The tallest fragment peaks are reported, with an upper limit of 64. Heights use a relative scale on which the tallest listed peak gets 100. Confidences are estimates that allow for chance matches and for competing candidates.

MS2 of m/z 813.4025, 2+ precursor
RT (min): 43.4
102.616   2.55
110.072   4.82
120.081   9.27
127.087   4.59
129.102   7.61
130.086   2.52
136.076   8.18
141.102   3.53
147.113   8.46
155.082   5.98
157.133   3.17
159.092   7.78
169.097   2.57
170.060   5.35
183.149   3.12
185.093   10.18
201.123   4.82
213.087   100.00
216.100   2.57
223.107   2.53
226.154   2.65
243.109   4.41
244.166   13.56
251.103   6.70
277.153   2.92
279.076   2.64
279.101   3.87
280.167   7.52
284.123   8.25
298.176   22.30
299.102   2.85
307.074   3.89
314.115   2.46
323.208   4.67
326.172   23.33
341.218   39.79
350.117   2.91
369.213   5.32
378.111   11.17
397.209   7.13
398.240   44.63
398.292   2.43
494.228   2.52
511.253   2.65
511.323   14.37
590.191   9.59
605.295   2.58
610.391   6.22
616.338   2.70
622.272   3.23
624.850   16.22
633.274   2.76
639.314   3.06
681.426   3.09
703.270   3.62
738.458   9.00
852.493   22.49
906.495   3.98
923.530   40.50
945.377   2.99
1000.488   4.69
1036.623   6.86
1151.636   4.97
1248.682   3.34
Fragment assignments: y1 = 147.113; y2 = 244.166; y3 = 341.218; y4 = 398.240; y5 = 511.323; y6 = 610.391; y7 = 681.426; y9 = 852.493; y10 = 923.530; y11 = 1036.623; y12 = 1151.636; y13 = 1248.682; y13 2+ = 624.850; b2 = 307.074; b3 = 378.111; b5 = 590.191; b6 = 703.270; b9 = 945.377; y1-H2O = 129.102; y1-NH3 = 130.086; y2-H2O = 226.154; y3-H2O = 323.208; y10-NH3 = 906.495; y13-NH3 2+ = 616.338; a2 = 279.076; a3 = 350.117; internal GP-CO = 127.087; internal AP-CO = 141.102; internal GP = 155.082; internal AP = 169.097; internal PD-CO = 185.093; internal PD = 213.087; internal ANG = 243.109; internal APD = 284.123; internal PDI = 326.172; internal APDI = 397.209; internal PDIAN = 511.253; immonium Y = 136.076
Proposed sequence: C[+39.9949]YAPDIANGAVIGPPK
Chance of being right: 0.75
Alternative assignments: other (0.25)
Neutral mass: 1624.790 Da

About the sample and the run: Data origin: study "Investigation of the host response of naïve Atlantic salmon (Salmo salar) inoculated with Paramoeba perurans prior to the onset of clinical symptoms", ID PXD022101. Biological source: Salmo salar. The proteins had been digested by trypsin. How were the spectra acquired? On Q Exactive, using HCD.